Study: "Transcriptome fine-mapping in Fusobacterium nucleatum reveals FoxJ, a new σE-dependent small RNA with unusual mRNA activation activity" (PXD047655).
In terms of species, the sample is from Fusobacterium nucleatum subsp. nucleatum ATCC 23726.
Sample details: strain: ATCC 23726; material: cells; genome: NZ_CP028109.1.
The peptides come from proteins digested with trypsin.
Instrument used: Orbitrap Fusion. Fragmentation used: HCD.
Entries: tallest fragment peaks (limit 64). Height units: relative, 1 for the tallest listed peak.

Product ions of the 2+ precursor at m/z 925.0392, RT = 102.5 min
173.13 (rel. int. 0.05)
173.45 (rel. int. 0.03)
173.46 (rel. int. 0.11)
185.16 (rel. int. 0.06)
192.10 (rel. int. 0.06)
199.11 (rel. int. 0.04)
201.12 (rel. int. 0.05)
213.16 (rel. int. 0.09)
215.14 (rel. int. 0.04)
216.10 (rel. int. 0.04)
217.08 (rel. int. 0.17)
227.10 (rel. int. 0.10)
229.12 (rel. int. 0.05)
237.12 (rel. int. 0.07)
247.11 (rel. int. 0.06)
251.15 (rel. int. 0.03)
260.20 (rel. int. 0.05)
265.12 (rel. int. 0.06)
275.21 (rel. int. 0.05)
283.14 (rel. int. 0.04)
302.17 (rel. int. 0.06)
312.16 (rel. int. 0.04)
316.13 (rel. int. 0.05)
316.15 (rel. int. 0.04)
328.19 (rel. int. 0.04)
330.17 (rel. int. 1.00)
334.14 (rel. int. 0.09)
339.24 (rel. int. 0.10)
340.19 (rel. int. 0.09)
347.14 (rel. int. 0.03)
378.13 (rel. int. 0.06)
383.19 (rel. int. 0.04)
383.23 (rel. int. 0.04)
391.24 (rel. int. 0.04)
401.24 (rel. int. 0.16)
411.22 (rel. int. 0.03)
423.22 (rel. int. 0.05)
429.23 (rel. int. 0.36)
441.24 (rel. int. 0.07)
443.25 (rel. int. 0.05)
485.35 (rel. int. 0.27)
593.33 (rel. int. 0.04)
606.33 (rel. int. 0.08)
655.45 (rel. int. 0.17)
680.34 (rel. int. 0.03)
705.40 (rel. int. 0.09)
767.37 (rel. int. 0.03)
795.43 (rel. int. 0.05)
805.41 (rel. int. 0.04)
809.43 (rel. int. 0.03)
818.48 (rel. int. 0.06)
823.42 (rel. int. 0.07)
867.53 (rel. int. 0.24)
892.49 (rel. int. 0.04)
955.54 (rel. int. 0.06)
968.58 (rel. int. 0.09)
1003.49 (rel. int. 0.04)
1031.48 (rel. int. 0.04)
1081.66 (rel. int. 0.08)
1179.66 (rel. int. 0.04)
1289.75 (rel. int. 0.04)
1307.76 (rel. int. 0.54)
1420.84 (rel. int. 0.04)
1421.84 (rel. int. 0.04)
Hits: {"TDLVIPELTPDGLPLKK": 0.99}
Mods: none | Calculated monoisotopic mass: 1848.0608 Da | Precursor error: +1.6 ppm | Explained intensity: 70% | Bonds covered: 10 of 16 | Protein: Leucine-rich repeat domain-containing protein (HMPREF0397_0753, D5RC18) | Residues: 35-51 | Protein's organism: Fusobacterium nucleatum | Order taken from the database: T1-D2, P6-E7, P10-D11, G12-L13, P14-L15
Interpreted peaks: 275.21 y2, 485.35 y4, 655.45 y6, 867.53 y8, 968.58 y9, 1081.66 y10, 1307.76 y12, 1420.84 y13, 217.08 b2, 330.17 b3, 429.23 b4, 1289.75 y12-H2O, 312.16 b3-H2O, 411.22 b4-H2O, 302.17 a3, 401.24 a4, 185.16 int LV-CO, 199.11 int TP, 201.12 int DL-CO, 213.16 int LV, 215.14 int LT, 227.10 int PE, 229.12 int DL, 328.19 int DLV, 339.24 int PLK, 340.19 int IPE, 383.19 int PDGL, 441.24 int PELT, 593.33 int PDGLPL, 1421.84 y13 iso1
Likely interfering peptide: YTSLDSNLHIVSQMLK (2+, m/z 924.98): 260.20 y2, 265.12 b2, 391.24 y3, 606.33 y5, 705.40 y6, 818.48 y7, 955.54 y8, 1031.48 b9